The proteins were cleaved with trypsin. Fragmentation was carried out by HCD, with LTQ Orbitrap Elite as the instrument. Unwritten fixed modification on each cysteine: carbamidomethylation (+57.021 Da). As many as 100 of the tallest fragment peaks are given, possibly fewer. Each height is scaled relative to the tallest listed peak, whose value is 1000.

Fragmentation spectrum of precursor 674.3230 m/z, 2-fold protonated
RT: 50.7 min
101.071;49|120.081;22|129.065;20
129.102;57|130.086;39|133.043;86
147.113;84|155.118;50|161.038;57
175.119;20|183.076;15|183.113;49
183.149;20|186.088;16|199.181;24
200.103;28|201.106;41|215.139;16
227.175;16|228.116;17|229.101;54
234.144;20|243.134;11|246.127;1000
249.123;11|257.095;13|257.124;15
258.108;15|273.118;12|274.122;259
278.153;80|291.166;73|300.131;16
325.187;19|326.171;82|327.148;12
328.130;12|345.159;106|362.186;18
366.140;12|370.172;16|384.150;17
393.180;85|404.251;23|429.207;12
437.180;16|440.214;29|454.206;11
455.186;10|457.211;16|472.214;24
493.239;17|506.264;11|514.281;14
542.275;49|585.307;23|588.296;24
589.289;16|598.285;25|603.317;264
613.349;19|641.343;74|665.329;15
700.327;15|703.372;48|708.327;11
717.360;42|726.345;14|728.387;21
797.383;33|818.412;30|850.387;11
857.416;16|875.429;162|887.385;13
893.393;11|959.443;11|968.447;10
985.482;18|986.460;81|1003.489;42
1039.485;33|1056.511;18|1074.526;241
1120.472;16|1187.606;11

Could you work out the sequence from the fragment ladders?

The precursor has m/z 674.3230 and charge 2+, which gives a neutral mass of 1346.631 Da.

y series, reading in from the C-terminus, initial value water plus a proton (19.018):
y1 147.113: +128.095 = K
y2 278.153: +131.040 = M
y3 393.180: +115.027 = D
y4 506.264: +113.084 = L/I
y5 603.317: +97.053 = P
y6 717.360: +114.043 = N
y7 818.412: +101.052 = T
y8 875.429: +57.017 = G
y9 1003.489: +128.060 = Q
y10 1074.526: +71.037 = A
y11 1187.606: +113.080 = L/I
MH+ - last y ion: 160.03 = C(+57.02)

The b series is read from the N-terminus and starts from a proton (1.007):
b2 274.122: +273.115 = a gap consistent with C(+57.02) + L/I, or S + W
b3 345.159: +71.037 = A

Calculated mass 1346.632 Da; matched peptide CIAQGTNPIDMK. The masses do not tell L from I, so that choice is not read from the ladders.

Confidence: 99%
Fragment matches:
imm. Q: 101.071
y1-H2O: 129.102
y1-NH3: 130.086
a1: 133.043
y1: 147.113
int(QG): 186.088
int(AQ): 200.103
a2: 246.127
int(AQG): 257.124
int(GTN): 273.118
b2: 274.122
y2: 278.153
int(NPI): 325.187
int(PID): 326.171
b3-H2O: 327.148
b3: 345.159
int(GTNP): 370.172
y3: 393.180
int(NPID): 440.214
int(PIDM): 457.211
y9-H2O 2+: 493.239
y4: 506.264
y5-H2O: 585.307
y5: 603.317
y6-NH3: 700.327
y6: 717.360
y7: 818.412
y8-H2O: 857.416
y8: 875.429
y9-H2O: 985.482
y9-NH3: 986.460
y9: 1003.489
y10-H2O: 1056.511
y10: 1074.526
y11: 1187.606